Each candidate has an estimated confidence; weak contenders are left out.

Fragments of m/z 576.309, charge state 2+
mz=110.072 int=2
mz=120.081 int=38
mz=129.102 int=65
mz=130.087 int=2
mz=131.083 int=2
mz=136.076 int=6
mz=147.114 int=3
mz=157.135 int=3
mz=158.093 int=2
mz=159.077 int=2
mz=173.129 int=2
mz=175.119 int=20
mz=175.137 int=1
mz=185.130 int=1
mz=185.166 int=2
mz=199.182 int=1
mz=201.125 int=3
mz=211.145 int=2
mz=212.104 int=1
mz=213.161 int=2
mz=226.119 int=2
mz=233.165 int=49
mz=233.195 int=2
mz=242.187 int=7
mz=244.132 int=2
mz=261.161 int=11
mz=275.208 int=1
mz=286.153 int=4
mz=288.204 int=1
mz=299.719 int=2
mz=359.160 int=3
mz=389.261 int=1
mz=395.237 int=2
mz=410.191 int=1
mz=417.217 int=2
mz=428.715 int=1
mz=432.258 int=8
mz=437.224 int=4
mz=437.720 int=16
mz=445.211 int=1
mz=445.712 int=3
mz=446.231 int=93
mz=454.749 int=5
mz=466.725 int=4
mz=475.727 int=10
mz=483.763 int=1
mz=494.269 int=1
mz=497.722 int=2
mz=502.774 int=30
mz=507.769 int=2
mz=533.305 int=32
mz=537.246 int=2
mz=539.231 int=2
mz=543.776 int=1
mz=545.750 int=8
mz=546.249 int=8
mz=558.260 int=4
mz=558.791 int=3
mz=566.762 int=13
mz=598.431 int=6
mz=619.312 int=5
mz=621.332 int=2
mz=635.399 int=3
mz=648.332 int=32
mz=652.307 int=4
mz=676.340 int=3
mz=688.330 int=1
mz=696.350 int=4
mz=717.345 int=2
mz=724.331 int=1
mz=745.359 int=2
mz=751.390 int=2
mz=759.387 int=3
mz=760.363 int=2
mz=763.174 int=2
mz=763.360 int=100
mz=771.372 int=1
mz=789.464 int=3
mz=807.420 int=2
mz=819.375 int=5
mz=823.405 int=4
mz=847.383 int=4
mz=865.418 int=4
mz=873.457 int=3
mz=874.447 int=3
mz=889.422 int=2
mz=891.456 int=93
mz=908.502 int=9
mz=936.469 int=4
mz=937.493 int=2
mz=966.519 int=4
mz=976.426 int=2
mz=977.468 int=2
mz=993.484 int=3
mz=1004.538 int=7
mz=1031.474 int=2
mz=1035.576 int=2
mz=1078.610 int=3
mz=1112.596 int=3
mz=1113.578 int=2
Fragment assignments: 175.119 = y1, 288.204 = y2, 432.258 = y4, 533.305 = y5, 648.332 = y6, 763.360 = y7, 891.456 = y8, 446.231 = y8++, 1004.538 = y9, 502.774 = y9++, 261.161 = b2, 619.312 = b5, 158.093 = y1-NH3, 437.224 = y8-H2O++, 437.720 = y8-NH3++, 847.383 = b8-NH3, 233.165 = a2, 131.083 = internal TG-CO, 159.077 = internal TG, 173.129 = internal SI-CO, 201.125 = internal SI, 242.187 = internal LK, 244.132 = internal KD, 359.160 = internal KDD, 120.081 = Imm-F
Peptide matches:
1. FLKDDTGSIR (prob. 0.99)
PTMs: none
Elemental formula: C50H82N14O17
Monoisotopic mass: 1150.5982 Da
Bonds covered: 8 of 9
Protein: Replication protein A (rpa, Q6LYF9)
Neutral mass: 1150.603 Da
Cleavage: one end was not made by the enzyme

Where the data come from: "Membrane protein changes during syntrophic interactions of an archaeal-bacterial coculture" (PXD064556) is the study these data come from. Species in the dataset: Nitratidesulfovibrio vulgaris str. Hildenborough and Methanococcus maripaludis S2. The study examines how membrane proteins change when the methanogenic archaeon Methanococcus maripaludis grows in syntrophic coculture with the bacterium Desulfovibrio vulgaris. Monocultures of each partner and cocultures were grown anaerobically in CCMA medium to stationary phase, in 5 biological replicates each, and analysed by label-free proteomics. Conditions of this sample: treatment: monoculture; material: whole cells; medium: CCMA medium, anaerobic, 37 °C; time: stationary phase. The sample was digested using trypsin. Instrument used: Orbitrap Exploris 480. Fragmentation used: HCD.